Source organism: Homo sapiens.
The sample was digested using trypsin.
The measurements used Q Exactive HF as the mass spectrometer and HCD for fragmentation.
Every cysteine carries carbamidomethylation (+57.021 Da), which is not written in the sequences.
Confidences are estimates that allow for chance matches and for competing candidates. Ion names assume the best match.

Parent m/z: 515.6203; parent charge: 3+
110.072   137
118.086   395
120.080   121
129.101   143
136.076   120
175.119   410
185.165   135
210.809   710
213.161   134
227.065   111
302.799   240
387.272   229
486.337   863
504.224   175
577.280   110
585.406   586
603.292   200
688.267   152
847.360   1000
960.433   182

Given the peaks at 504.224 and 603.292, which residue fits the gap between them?
The step is 99.068; valine (V) has residue mass 99.068 and matches it.

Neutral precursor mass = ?
Result 1543.839 Da; calc: (m/z − 1.00728) × 3.

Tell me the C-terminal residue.
Arginine [R].

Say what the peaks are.
y1 +R 175.119, y3 +LV 387.272, y4 +V 486.337, y5 +V 585.406, b4 504.224, b5 +V 603.292, b7 +ED 847.360, b8 +L 960.433, internal-LV-CO 185.165, internal-LV 213.161

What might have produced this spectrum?
- RDTMVEDLVVLVR	99%

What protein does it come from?
Complement component C8 beta chain (C8B, P07358), residues 416 to 428.

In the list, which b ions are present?
b4, b5, b7 and b8.